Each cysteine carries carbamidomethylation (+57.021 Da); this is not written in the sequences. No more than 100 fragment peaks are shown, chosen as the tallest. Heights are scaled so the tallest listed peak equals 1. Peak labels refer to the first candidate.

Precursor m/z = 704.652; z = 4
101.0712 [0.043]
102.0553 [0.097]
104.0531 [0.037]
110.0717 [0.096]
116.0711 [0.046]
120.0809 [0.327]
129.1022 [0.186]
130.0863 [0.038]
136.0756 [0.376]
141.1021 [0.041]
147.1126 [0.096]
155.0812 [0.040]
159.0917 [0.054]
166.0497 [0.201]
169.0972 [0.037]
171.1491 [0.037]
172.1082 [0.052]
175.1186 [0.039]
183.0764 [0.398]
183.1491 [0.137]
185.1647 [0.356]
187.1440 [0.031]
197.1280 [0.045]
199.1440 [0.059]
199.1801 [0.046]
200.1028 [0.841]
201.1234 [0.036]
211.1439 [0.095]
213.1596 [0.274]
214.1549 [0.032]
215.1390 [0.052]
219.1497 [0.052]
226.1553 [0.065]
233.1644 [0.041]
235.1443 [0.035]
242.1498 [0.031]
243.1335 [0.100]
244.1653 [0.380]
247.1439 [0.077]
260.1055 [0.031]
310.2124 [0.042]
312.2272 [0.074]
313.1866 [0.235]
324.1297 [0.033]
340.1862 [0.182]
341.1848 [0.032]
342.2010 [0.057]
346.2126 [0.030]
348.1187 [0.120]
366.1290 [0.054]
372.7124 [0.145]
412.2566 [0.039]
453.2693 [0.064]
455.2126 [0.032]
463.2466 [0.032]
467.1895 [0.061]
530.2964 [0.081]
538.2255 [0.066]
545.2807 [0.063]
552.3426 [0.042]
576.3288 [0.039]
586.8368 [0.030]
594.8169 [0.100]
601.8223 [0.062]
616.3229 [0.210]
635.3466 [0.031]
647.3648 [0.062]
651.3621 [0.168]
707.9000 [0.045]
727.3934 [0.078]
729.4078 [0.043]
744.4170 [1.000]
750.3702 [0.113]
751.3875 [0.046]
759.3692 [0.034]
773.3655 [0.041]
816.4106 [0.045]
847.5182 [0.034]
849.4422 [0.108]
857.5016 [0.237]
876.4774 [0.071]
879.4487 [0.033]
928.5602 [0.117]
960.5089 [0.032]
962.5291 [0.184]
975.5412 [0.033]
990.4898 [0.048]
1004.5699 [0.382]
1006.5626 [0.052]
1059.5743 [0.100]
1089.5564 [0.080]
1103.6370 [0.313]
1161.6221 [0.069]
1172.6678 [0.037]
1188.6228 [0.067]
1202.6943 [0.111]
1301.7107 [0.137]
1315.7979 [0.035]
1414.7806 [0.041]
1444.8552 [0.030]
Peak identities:
147.1126 y1 +K
463.2466 y3 +CR
576.3288 y4 +L
647.3648 y5 +A
744.4170 y6 +P
372.7124 y6^2+
857.5016 y7 +L
1004.5699 y8 +F
1103.6370 y9 +V
1315.7979 y11 +LV
200.1028 b2 +AQ
313.1866 b3 +L
412.2566 b4 +V
1161.6221 b11
129.1022 y1-18
130.0863 y1-17
727.3934 y6-17
183.0764 b2-17
172.1082 a2
141.1021 PA-28 internal
169.0972 PA internal
171.1491 VV-28 internal
183.1491 PI-28 internal
185.1647 LV-28 internal
199.1440 VV internal
211.1439 PI internal
213.1596 LV internal
214.1549 QL-28 internal
215.1390 IE-28 internal
219.1497 VF-28 internal
242.1498 QL internal
243.1335 IE internal
247.1439 VF internal
312.2272 LVV internal
324.1297 AHD internal
340.1862 PIE internal
342.2010 ELV internal
346.2126 VVF internal
453.2693 PIEL internal
455.2126 DPIE internal
467.1895 HDVD internal
552.3426 PIELV internal
101.0712 immonium Q
102.0553 immonium E
110.0717 immonium H
120.0809 immonium F
Putative IDs:
1) AQLVVIAHDVDPIELVVFLPALCRK (confidence 0.99)
Mods: only the fixed ones | Elemental formula: C130H215N33O34S | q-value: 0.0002 | Observed mass: 2814.579 Da

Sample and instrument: The study's record names Homo sapiens and Mus musculus. The sample: strain: Pan02 (pancreatic cancer cell line); material: exosomes from cell culture supernatant; extract: sequential ultracentrifugation, tryptic digest. enzyme=trypsin. The fragmentation method was HCD.